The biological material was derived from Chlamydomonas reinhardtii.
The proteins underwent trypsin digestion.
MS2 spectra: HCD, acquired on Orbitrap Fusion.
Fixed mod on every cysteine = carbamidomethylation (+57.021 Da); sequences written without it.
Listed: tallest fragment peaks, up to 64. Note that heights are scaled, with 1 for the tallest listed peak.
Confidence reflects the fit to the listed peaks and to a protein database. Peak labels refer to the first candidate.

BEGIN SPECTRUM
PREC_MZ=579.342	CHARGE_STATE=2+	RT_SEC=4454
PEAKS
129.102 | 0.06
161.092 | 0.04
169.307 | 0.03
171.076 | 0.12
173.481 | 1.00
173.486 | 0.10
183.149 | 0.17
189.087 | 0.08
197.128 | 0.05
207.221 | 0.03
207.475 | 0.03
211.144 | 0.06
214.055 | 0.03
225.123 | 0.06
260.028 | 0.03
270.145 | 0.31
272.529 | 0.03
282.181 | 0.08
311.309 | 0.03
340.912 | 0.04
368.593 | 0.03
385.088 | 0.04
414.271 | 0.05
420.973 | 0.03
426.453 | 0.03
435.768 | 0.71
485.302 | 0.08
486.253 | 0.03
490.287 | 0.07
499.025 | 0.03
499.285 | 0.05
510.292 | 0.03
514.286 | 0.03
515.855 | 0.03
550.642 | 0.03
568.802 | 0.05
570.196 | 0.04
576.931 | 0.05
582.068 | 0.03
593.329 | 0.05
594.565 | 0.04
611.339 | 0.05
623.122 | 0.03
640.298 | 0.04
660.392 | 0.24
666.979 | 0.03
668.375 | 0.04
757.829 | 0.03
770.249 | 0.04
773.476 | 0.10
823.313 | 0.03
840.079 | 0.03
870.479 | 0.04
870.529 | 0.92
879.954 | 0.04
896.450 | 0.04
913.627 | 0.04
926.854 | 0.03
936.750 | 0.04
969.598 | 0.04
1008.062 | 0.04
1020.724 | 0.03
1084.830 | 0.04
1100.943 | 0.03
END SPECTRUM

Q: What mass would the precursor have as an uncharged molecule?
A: The m/z less the proton mass (1.00728), all multiplied by 2, is 1156.669 Da.

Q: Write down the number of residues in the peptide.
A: The peptide is 11 residues long.

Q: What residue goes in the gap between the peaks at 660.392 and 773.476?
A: Difference 113.084, in line with leucine or isoleucine (L/I) (residue mass 113.084).

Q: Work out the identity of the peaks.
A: y1-H2O 129.102; a2 161.092; b2-H2O 171.076; internal PI-CO 183.149; b2 189.087; internal VP 197.128; internal PI 211.144; b3-H2O 270.145; internal PIA 282.181; y8²⁺ 435.768; y9²⁺ 485.302; y4 490.287; internal PIAVE 510.292; internal PIAVET 611.339; y6 660.392; y7 773.476; y8 870.529; y9 969.598

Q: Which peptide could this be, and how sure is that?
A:
1. STVPIAVETLK 0.99

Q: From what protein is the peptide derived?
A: malate dehydrogenase (MDH2, P93106), residues 158 to 168.